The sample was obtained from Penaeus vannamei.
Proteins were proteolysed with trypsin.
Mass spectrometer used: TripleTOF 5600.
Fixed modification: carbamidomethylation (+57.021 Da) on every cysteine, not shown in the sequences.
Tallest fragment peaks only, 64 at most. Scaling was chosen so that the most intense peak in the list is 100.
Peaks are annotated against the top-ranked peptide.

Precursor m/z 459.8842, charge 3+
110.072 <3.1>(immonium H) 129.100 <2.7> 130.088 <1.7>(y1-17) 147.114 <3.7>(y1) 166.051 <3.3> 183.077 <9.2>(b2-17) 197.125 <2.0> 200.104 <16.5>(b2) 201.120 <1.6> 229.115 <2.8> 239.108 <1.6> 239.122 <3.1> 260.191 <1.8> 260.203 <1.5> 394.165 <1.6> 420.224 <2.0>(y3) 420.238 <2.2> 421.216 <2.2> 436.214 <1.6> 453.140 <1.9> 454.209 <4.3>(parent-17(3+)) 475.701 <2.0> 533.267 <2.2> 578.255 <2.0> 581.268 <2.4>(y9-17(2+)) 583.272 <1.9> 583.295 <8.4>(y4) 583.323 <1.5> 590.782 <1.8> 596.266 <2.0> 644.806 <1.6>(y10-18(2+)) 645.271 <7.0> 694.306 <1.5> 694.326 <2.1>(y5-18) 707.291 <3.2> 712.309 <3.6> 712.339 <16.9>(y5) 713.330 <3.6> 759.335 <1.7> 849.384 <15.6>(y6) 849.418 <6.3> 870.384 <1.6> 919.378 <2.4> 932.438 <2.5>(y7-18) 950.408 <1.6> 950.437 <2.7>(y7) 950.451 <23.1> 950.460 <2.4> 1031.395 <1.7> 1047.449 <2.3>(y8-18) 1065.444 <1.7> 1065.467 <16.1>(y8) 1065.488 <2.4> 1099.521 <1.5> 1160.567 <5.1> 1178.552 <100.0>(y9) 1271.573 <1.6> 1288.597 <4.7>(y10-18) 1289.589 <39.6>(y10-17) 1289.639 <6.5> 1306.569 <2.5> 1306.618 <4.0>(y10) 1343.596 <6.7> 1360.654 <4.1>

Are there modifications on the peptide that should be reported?
No.

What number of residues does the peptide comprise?
Its length is 11 residues.

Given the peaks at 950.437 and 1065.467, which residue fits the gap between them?
The gap is 115.030, which matches aspartate (D), residue mass 115.027.

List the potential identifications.
AQLDTHEYCLK
Estimated confidence: 0.99

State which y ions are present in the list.
y1, y3, y4, y5, y6, y7, y8, y9 and y10.